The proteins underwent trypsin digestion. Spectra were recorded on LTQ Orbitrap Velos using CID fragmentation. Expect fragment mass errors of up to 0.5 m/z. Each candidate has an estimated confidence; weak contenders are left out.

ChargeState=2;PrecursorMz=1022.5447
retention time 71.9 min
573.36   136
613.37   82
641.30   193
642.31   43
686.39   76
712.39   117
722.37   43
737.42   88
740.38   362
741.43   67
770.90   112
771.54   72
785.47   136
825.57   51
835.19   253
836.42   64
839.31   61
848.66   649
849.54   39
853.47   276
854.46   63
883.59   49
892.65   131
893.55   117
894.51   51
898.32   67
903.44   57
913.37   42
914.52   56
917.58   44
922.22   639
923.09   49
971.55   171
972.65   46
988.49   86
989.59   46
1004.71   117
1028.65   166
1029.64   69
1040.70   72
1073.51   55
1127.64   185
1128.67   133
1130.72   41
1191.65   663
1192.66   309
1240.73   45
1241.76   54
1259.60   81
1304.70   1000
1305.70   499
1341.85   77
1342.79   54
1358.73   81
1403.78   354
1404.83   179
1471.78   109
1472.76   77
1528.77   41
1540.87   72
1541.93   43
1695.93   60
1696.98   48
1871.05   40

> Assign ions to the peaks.
1304.70 (y_12), 1191.65 (y_11), 1305.70 (y_12 isotope), 740.38 (b_7), 1403.78 (y_13), 1192.66 (y_11 isotope), 853.47 (b_8), 835.19 (y_16++), 641.30 (b_6), 1404.83 (y_13 isotope), 971.55 (y_9), 1028.65 (y_10), 785.47 (y_7), 573.36 (y_5), 892.65 (y_17++), 712.39 (a_7), 770.90 (y_14++), 1471.78 (b_14), 988.49 (a_9), 613.37 (a_6), 1259.60 (b_12), 1358.73 (b_13), 1472.76 (b_14 isotope), 686.39 (y_6), 1540.87 (y_14), 1029.64 (y_10 isotope), 741.43 (b_7 isotope), 854.46 (b_8 isotope), 914.52 (y_8), 1073.51 (b_10), 825.57 (a_8), 883.59 (y_17-H2O++), 972.65 (y_9 isotope), 1541.93 (y_14 isotope), 642.31 (b_6 isotope), 722.37 (b_7-H2O), 1528.77 (b_15)

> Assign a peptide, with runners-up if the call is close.
LFDGAHVLYGGEVIGEVLR
P(correct): 99%

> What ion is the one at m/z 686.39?
The ion observed at m/z 686.39 is y_6. It represents the last 6 residues (IGEVLR), charge 1+.

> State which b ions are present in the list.
b6, b7, b8, b10, b12, b13, b14 and b15.

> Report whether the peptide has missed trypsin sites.
No.